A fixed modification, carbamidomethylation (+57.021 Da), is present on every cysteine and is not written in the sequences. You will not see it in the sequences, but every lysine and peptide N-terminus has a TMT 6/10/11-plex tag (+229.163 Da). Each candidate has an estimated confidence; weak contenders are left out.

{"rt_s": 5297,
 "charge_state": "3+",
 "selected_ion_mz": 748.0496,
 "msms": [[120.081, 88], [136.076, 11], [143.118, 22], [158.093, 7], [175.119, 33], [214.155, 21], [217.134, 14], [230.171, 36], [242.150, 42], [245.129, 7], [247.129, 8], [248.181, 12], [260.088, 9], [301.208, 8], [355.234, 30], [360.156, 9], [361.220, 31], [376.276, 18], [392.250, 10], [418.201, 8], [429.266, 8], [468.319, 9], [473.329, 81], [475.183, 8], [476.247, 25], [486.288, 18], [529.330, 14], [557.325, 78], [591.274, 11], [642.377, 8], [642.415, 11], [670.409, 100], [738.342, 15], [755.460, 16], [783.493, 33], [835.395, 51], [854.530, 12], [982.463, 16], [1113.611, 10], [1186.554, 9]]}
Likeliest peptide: AQGAILASDGFFPFDDSVR
Probability correct: 99%
Monoisotopic mass: 2241.1269 Da; Error: +0.0 ppm; Intensity explained: 78%; Cleavages seen: 16 of 18; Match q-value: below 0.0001
Ion assignments: b5 670.409; immonium F 120.081; b4 557.325; y7 835.395; GAI internal 242.150; whole tag 230.171; b6 783.493; y1 175.119; y3 361.220; GAIL internal 355.234; y4 476.247; b3 486.288; y8 982.463; y6 738.342; FP-CO internal 217.134; a4 529.330; b7 854.530; a5 642.415; y5 591.274; b10 1113.611; y10 1186.554; SDG internal 260.088; PFD internal 360.156; b1 301.208; b2 429.266; y7++ 418.201; PFDD internal 475.183; FP internal 245.129; y1-NH3 158.093

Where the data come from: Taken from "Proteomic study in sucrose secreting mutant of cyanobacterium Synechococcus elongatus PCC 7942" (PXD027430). The sample was prepared from Synechococcus elongatus PCC 7942 = FACHB-805. Sample details: strain: PCC 7942. Cleaved with trypsin. Instrument | Q Exactive HF.